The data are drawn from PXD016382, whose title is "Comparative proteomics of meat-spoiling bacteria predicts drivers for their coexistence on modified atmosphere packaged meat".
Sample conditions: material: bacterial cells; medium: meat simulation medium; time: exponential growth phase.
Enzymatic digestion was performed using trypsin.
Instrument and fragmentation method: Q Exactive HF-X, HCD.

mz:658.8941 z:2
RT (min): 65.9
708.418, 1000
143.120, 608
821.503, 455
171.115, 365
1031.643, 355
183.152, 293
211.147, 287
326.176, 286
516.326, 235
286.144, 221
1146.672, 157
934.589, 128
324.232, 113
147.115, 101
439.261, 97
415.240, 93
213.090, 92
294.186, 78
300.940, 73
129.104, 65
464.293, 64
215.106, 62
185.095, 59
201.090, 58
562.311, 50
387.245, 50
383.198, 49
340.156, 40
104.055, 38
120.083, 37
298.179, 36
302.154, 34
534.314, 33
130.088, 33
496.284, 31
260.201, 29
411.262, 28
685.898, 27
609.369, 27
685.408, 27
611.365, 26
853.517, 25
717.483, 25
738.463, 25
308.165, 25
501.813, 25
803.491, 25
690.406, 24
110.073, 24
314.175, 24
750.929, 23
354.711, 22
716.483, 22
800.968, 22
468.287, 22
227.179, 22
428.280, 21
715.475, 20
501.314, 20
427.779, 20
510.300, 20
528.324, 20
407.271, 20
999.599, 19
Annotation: {"147.115": "y1", "294.186": "y2", "407.271": "y3", "464.293": "y4", "611.365": "y5", "708.418": "y6", "354.711": "y6(2+)", "821.503": "y7", "934.589": "y8", "1031.643": "y9", "516.326": "y9(2+)", "1146.672": "y10", "171.115": "b2", "286.144": "b3", "383.198": "b4", "496.284": "b5", "609.369": "b6", "129.104": "y1-H2O", "130.088": "y1-NH3", "143.120": "a2", "468.287": "a5", "183.152": "internal-PI-CO", "185.095": "internal-DP-CO", "211.147": "internal-PI", "213.090": "internal-DP", "215.106": "internal-VD", "227.179": "internal-IL", "302.154": "internal-PFG", "324.232": "internal-PIL", "326.176": "internal-DPI", "415.240": "internal-LPFG", "439.261": "internal-DPIL", "562.311": "internal-PFGLF", "120.083": "immonium F"}
Potential peptides:
- AVDPILPFGLFK (99%)
Mods: none
Chemical formula: C66H101N13O15
Calculated mass: 1315.7540 Da
Explained intensity: 87%
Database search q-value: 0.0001
Precursor neutral mass: 1315.774 Da
Order taken from the database: A1-V2